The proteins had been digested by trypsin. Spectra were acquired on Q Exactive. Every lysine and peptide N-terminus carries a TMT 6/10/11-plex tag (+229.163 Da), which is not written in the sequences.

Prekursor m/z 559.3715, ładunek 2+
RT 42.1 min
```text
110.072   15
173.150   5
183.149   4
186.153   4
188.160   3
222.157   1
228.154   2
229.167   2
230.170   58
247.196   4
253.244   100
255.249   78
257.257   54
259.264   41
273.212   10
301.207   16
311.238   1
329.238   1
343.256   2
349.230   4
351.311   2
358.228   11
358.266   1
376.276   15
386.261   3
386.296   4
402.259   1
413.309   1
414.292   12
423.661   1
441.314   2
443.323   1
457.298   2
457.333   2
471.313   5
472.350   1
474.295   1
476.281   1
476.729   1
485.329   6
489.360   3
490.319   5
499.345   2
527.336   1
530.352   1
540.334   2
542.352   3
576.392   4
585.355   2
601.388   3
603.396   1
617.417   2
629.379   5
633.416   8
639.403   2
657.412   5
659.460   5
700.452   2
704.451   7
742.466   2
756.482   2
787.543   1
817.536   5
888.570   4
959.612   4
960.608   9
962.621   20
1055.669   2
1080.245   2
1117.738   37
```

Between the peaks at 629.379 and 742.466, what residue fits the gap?
The gap is 113.087, which matches leucine or isoleucine (L/I), residue mass 113.084.

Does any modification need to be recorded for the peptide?
Negative.

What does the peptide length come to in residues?
The peptide is 7 residues long.

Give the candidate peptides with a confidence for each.
ALAGSLK
Certainty: high

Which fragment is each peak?
230.170 whole tag | 273.212 a1 | 301.207 b1 | 358.266 y1-H2O | 376.276 y1 | 386.296 a2 | 414.292 b2 | 457.333 a3 | 485.329 b3 | 489.360 y2 | 542.352 b4 | 576.392 y3 | 601.388 a5 | 629.379 b5 | 633.416 y4 | 704.451 y5 | 742.466 b6 | 817.536 y6 | 1117.738 precursor

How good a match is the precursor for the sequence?
Referenced to the computed m/z of 559.3709, the error is +1.1 ppm.